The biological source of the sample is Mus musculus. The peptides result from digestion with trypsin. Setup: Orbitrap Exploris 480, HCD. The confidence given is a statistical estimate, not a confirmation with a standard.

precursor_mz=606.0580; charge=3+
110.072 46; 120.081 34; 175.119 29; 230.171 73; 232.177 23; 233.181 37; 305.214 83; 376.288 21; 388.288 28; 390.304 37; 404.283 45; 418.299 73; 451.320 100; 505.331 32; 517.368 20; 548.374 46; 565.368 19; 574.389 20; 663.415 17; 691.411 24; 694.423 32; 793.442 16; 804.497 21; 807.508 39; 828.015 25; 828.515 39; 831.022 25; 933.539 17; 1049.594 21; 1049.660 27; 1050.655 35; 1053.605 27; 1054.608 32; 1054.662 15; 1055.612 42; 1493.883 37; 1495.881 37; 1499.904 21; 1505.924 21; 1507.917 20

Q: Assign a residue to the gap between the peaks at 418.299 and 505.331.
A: The spacing of 87.032 matches serine (S), whose residue mass is 87.032.

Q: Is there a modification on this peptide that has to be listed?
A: Yes. What should be reported: a TMTpro tag on the N-terminus, a TMTpro tag on K6 and a TMTpro tag on K7.

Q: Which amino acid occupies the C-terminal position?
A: Lysine (K).

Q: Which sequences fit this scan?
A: (+304.21)-LSWIEK(+304.21)K(+304.21) - 90%; alternatively (+304.21)-ISWLEK(+304.21)K(+304.21) - 10%
Leucine and isoleucine cannot be told apart here.

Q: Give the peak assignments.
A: 305.214 whole tag, 390.304 a1, 418.299 b1, 451.320 y1, 505.331 b2, 663.415 a3, 691.411 b3, 804.497 b4, 933.539 b5